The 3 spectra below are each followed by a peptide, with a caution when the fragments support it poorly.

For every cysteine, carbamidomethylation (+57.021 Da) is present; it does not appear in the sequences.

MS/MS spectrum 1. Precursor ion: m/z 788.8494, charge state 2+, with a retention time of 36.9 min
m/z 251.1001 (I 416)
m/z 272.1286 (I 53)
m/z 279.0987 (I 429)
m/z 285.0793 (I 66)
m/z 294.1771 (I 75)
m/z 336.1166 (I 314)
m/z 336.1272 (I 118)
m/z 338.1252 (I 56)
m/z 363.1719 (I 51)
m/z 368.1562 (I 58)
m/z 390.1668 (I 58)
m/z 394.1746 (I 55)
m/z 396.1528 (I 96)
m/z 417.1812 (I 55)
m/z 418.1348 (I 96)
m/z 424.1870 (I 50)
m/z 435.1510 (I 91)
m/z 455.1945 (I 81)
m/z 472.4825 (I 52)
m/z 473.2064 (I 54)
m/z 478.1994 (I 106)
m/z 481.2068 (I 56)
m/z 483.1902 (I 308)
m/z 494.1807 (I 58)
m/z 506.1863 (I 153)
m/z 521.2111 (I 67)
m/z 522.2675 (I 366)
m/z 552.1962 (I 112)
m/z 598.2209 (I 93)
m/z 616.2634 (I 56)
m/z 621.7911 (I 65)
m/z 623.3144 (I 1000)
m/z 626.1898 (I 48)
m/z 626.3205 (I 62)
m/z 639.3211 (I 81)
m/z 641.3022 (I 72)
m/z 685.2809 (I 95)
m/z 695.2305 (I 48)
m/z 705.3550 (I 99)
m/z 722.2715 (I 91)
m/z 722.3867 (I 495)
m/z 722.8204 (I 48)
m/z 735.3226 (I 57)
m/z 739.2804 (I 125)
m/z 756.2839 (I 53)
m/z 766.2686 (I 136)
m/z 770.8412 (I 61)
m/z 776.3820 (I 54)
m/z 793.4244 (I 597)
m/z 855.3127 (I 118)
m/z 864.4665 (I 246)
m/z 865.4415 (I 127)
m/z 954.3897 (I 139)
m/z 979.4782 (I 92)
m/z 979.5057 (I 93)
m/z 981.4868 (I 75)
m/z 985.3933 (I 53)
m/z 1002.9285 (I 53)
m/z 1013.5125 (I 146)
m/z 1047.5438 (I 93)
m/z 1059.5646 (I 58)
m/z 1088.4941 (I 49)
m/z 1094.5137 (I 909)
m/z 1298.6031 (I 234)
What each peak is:
m/z 294.1771: y2 +FK
m/z 522.2675: y4 +NN
m/z 623.3144: y5 +T
m/z 722.3867: y6 +V
m/z 793.4244: y7 +A
m/z 864.4665: y8 +A
m/z 979.4782: y9 +D
m/z 1094.5137: y10 +D
m/z 1298.6031: y12 +GF
m/z 279.0987: b2 +DY
m/z 336.1166: b3 +G
m/z 483.1902: b4 +F
m/z 598.2209: b5 +D
m/z 855.3127: b8 +DAA
m/z 954.3897: b9 +V
m/z 705.3550: y6-NH3
m/z 776.3820: y7-NH3
m/z 641.3022: y12-NH3++
m/z 722.8204: y13-NH3++
m/z 695.2305: b6-H2O
m/z 766.2686: b7-H2O
m/z 251.1001: a2
m/z 455.1945: a4
m/z 435.1510: GFDD internal
Proposed peptide: DYGFDDAAVTNNFK (0.99)
Modified residues: none; Error: +0.1 ppm; Order taken from the database: D1-Y2, F13-K14

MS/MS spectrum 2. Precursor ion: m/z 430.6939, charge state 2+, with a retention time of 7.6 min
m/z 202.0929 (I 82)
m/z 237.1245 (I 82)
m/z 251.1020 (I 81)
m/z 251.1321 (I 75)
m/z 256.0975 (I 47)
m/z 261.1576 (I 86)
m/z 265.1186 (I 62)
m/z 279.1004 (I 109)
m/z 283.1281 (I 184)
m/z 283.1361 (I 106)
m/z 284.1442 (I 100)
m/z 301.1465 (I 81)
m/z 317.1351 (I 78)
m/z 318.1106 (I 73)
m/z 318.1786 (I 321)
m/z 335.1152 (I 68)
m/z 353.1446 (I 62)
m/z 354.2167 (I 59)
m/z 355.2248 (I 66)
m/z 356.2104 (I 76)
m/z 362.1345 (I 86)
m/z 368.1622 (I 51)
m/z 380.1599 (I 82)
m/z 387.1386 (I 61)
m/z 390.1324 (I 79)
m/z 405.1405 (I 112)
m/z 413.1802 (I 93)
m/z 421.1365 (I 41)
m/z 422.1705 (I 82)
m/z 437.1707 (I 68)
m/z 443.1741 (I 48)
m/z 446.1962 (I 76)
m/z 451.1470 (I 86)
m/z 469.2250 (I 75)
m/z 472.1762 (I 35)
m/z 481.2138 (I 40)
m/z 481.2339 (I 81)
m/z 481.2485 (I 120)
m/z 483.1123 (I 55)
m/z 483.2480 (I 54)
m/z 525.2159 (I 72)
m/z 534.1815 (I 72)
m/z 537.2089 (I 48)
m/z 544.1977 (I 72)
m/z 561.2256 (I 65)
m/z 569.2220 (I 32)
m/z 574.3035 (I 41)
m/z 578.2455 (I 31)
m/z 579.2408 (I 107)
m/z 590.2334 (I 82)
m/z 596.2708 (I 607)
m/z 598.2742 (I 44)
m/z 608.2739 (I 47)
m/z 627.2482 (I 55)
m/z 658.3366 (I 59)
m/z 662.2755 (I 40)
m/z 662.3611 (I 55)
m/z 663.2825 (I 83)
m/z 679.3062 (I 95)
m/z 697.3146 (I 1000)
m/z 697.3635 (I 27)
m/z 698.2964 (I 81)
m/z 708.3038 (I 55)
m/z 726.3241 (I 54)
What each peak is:
m/z 261.1576: y2 +NK
m/z 318.1786: y3 +G
m/z 481.2339: y4 +Y
m/z 596.2708: y5 +D
m/z 697.3146: y6 +T
m/z 265.1186: b2 +YT
m/z 301.1465: y3-NH3
m/z 579.2408: y5-NH3
m/z 679.3062: y6-H2O
m/z 362.1345: b3-H2O
m/z 237.1245: a2
m/z 251.1020: DY-CO internal
m/z 279.1004: DY internal
m/z 437.1707: TDYG internal
Proposed peptide: YTDYGNK (0.99)
Modified residues: none; Error: +2.4 ppm; Order taken from the database: N6-K7

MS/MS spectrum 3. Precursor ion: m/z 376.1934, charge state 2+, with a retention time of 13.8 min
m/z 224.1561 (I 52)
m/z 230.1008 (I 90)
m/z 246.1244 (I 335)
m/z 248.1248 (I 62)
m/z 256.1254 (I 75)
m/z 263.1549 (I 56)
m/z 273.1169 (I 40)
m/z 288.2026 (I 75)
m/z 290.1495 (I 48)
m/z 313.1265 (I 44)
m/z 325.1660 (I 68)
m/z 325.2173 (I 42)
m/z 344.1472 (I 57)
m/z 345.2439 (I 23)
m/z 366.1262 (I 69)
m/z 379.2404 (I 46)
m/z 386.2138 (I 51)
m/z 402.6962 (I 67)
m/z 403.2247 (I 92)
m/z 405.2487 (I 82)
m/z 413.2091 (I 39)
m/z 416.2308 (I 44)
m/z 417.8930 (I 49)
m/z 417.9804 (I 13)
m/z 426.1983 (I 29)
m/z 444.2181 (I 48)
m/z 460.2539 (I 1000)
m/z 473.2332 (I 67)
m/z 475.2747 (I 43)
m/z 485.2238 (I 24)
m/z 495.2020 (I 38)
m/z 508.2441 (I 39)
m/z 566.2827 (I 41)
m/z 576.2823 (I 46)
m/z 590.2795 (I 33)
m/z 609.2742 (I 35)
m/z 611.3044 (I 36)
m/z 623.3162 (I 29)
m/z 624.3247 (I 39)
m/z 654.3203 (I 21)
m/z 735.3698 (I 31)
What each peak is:
m/z 290.1495: y2 +DR
m/z 460.2539: y4 +AV
m/z 623.3162: y5 +Y
m/z 273.1169: y2-NH3
m/z 444.2181: b5-H2O
Proposed peptide: AGYAVDR (0.80)

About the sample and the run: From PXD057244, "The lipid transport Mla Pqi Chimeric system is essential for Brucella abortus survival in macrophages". The sample is from Brucella abortus. Sample details: material: cell lysate; extract: Strep-tag affinity pull-down of MpcA (MagStrep XT beads). The digestion used trypsin. Tandem mass spectra were obtained on timsTOF Pro.